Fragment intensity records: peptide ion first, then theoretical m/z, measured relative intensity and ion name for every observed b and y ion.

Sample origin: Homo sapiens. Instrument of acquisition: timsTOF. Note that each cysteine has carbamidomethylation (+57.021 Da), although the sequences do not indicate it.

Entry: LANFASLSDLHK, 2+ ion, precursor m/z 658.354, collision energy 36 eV
299.171 = 457 (b3)
397.256 = 338 (y3)
446.240 = 401 (b4)
512.283 = 823 (y4)
517.277 = 295 (b5)
599.315 = 436 (y5)
604.309 = 401 (b6)
712.399 = 450 (y6)
799.431 = 999 (y7)
870.468 = 380 (y8)
1017.536 = 225 (y9)
1131.579 = 556 (y10)
1169.595 = 141 (b11)
1202.616 = 310 (y11)

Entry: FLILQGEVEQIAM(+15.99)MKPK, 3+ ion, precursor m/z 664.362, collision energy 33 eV
261.160 = 450 (b2)
325.672 = 557 (y5++)
372.261 = 631 (y3)
487.328 = 188 (b4)
503.301 = 663 (y4)
615.386 = 696 (b5)
650.336 = 565 (y5)
688.849 = 991 (y12++)
721.374 = 156 (y6)
752.879 = 999 (y13++)
801.451 = 90 (b7)
809.421 = 508 (y14++)
834.458 = 532 (y7)
865.963 = 385 (y15++)
962.516 = 418 (y8)
1190.627 = 450 (y10)

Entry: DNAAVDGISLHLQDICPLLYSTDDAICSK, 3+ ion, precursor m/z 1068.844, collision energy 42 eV
301.114 = 423 (b3)
372.151 = 847 (b4)
394.175 = 491 (y3)
471.220 = 423 (b5)
643.268 = 559 (b7)
693.324 = 457 (y6)
725.352 = 999 (b14++)
741.861 = 804 (y13++)
756.352 = 601 (b8)
808.351 = 415 (y7)
821.876 = 161 (y14++)
861.909 = 491 (b16++)
909.398 = 245 (y8)
996.430 = 500 (y9)
1023.520 = 669 (b19++)
1105.052 = 381 (b20++)
1159.494 = 423 (y10)
1225.091 = 322 (y21++)
1272.578 = 76 (y11)
1314.118 = 737 (b24++)
1452.709 = 466 (y26++)
1482.714 = 483 (y13)

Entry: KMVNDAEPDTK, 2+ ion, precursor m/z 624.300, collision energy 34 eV
359.211 = 78 (b3)
363.187 = 678 (y3)
460.240 = 217 (y4)
588.281 = 191 (b5)
589.283 = 365 (y5)
775.347 = 999 (y7)
788.361 = 878 (b7)
889.390 = 591 (y8)
988.458 = 834 (y9)
1000.440 = 313 (b9)
1101.488 = 165 (b10)
1119.499 = 400 (y10)

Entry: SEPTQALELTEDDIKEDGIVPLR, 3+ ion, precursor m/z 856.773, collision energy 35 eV
314.135 = 941 (b3)
415.182 = 190 (b4)
513.801 = 735 (y9++)
543.241 = 421 (b5)
614.278 = 528 (b6)
627.856 = 685 (y11++)
654.430 = 479 (y6)
685.370 = 215 (y12++)
727.362 = 173 (b7)
769.457 = 636 (y7)
800.415 = 801 (y14++)
856.957 = 999 (y15++)
898.499 = 380 (y8)
921.478 = 793 (y16++)
969.489 = 256 (b9)
978.020 = 735 (y17++)
1013.539 = 479 (y18++)
1026.594 = 355 (y9)
1042.997 = 248 (b19++)
1077.568 = 438 (y19++)
1092.531 = 710 (b20++)
1128.092 = 380 (y20++)
1176.618 = 702 (y21++)

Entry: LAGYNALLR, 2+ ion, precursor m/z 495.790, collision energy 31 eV
472.324 = 737 (y4)
586.367 = 300 (y5)
749.430 = 986 (y6)
806.452 = 999 (y7)
877.489 = 887 (y8)

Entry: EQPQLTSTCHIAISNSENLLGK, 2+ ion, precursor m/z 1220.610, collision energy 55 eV
430.302 = 616 (y4)
483.220 = 775 (b4)
544.345 = 476 (y5)
596.304 = 373 (b5)
697.352 = 579 (b6)
760.420 = 448 (y7)
874.463 = 448 (y8)
961.495 = 504 (y9)
1074.579 = 355 (y10)
1182.521 = 999 (b10)
1295.605 = 196 (b11)
1366.642 = 401 (b12)

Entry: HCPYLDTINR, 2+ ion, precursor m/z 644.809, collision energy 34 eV
298.097 = 296 (b2)
402.246 = 193 (y3)
503.294 = 330 (y4)
618.321 = 114 (y5)
671.297 = 102 (b5)
731.405 = 130 (y6)
786.324 = 83 (b6)
887.372 = 72 (b7)
894.468 = 81 (y7)
991.521 = 999 (y8)
1000.456 = 46 (b8)
1151.551 = 112 (y9)

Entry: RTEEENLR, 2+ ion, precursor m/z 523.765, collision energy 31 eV
258.156 = 176 (b2)
387.199 = 365 (b3)
402.246 = 340 (y3)
516.241 = 781 (b4)
531.289 = 570 (y4)
645.284 = 935 (b5)
660.331 = 166 (y5)
759.327 = 355 (b6)
789.374 = 208 (y6)
872.411 = 999 (b7)
890.421 = 708 (y7)

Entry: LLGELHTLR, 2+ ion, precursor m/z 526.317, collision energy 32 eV
284.197 = 341 (b3)
288.203 = 410 (y2)
389.251 = 649 (y3)
413.239 = 364 (b4)
526.310 = 797 (y4)
526.324 = 345 (b5)
639.394 = 267 (y5)
663.382 = 83 (b6)
768.436 = 304 (y6)
825.458 = 999 (y7)
938.542 = 354 (y8)

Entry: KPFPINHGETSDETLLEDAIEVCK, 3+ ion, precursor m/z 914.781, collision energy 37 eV
373.223 = 384 (b3)
510.767 = 642 (b9++)
535.254 = 321 (y4)
604.807 = 562 (b11++)
648.339 = 401 (y5)
662.320 = 660 (b12++)
697.403 = 357 (b6)
777.365 = 375 (b14++)
833.907 = 820 (b15++)
834.403 = 624 (y7)
890.449 = 999 (b16++)
891.484 = 937 (b8)
926.430 = 419 (y16++)
954.971 = 758 (b17++)
963.445 = 419 (y8)
1012.484 = 375 (b18++)
1020.526 = 598 (b9)
1076.529 = 473 (y9)
1290.661 = 223 (y11)
1298.615 = 464 (b23++)